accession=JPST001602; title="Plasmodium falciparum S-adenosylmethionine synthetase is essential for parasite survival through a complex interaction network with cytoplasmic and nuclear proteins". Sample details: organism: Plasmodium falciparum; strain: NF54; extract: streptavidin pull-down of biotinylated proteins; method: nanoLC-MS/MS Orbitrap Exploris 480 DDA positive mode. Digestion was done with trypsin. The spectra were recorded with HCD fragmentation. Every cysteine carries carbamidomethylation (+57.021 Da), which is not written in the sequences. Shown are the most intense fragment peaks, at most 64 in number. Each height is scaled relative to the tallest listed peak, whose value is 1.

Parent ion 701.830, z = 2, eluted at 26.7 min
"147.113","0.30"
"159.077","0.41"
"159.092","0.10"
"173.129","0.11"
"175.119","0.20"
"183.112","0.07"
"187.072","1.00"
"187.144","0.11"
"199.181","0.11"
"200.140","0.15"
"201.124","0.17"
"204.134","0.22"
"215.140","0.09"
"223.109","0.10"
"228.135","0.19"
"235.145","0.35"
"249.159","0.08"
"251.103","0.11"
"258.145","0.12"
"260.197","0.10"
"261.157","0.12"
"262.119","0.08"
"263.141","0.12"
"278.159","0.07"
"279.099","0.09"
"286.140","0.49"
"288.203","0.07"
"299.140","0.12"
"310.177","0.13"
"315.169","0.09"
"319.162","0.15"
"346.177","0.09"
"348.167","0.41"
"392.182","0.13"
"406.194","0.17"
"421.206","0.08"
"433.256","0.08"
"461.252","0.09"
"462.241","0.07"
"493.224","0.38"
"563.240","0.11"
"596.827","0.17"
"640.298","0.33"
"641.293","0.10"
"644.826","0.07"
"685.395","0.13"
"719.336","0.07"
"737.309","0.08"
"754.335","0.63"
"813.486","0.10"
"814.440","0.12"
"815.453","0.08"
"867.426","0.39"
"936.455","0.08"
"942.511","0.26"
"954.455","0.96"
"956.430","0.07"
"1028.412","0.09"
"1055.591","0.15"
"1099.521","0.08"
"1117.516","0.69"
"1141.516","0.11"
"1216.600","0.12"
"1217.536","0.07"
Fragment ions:
| m/z | ion |
|---|---|
| 147.113 | y1+ +K |
| 204.134 | y2+ +G |
| 319.162 | y3+ +D |
| 406.194 | y4+ +S |
| 493.224 | y5+ +S |
| 640.298 | y6+ +F |
| 754.335 | y7+ +N |
| 867.426 | y8+ +I |
| 954.455 | y9+ +S |
| 1117.516 | y10+ +Y |
| 187.072 | b2+ +GE |
| 286.140 | b3+ +V |
| 737.309 | y7-NH3+ |
| 159.077 | a2+ |
| 258.145 | a3+ |
| 173.129 | internal SI-CO |
| 183.112 | internal SI-H2O |
| 200.140 | internal IN-CO |
| 201.124 | internal SI |
| 223.109 | internal YS-CO |
| 228.135 | internal IN |
| 235.145 | internal VY-CO |
| 251.103 | internal YS |
| 262.119 | internal NF |
| 263.141 | internal VY |
| 315.169 | internal SIN |
| 392.182 | internal EVY |
Suggested sequence: GEVYSINFSSDGK
P(correct): 99%
Modifications: none
Explained intensity: 66%
Cleavages seen: 11 of 12
Order taken from the database: G1-E2